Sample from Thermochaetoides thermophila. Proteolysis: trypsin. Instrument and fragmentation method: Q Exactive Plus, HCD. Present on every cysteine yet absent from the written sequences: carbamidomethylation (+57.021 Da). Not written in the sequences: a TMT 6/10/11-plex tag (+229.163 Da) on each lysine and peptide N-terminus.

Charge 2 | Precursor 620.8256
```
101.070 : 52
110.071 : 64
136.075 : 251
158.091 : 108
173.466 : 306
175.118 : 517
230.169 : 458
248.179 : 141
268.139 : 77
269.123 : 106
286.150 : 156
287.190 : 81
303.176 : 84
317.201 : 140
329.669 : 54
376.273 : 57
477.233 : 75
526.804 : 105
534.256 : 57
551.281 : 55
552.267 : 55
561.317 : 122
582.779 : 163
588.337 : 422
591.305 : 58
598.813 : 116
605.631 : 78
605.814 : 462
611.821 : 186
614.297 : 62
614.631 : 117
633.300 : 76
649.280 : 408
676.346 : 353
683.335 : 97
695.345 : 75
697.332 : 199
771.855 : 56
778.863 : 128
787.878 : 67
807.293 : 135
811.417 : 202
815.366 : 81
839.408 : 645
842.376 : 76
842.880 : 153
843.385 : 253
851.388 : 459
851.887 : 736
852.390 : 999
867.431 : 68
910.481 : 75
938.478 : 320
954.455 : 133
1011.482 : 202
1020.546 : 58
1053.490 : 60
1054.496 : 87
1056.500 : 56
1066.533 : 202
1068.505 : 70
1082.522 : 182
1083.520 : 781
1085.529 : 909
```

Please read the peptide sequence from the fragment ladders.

The uncharged mass of the precursor at m/z 620.8256 (2+) is 1239.637 Da.

Starting from water plus a proton (19.018), the y series reads from the C-terminus:
y1 175.118: +156.100 = R
y2 303.176: +128.058 = Q
y ion 867.431: +564.255 = a stretch that the mass alone does not identify
y ion 954.455: +87.024 = S
Step from the final y ion to the whole peptide (MH+): 286.19 = G with the terminal +229.16

The b series goes from the N-terminus, and its starting value is a proton (1.007):
b1 287.190: +286.183 = G with the terminal +229.16
b ion 676.346: +389.156 = a stretch that the mass alone does not identify
b ion 839.408: +163.062 = Y
b ion 938.478: +99.070 = V
b ion 1066.533: +128.055 = Q
(MH+ - H2O) less the final b ion: 156.10 = R

b 676.346 plus y 867.431 differs from the neutral mass plus two protons by 302.13 = a stretch that the mass alone does not identify

Together the steps give GS[gap 302.13]YVQR, with each open stretch written as its mass.

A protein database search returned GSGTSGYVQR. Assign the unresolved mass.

302.13 Da is GTSG, whose residues add up to 302.123.
Whole peptide: calculated 1239.641 Da, measured 1239.637.

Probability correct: 0.99
Labelled peaks: 101.07 imm Q | 136.08 imm Y | 158.09 y(1)-NH3 | 175.12 y(1) | 230.17 whole tag | 286.15 y(2)-NH3 | 287.19 b(1) | 303.18 y(2) | 611.82 p-H2O^2 | 676.35 b(6) | 811.42 a(7) | 839.41 b(7) | 867.43 y(8) | 910.48 a(8) | 938.48 b(8) | 954.46 y(9) | 1066.53 b(9)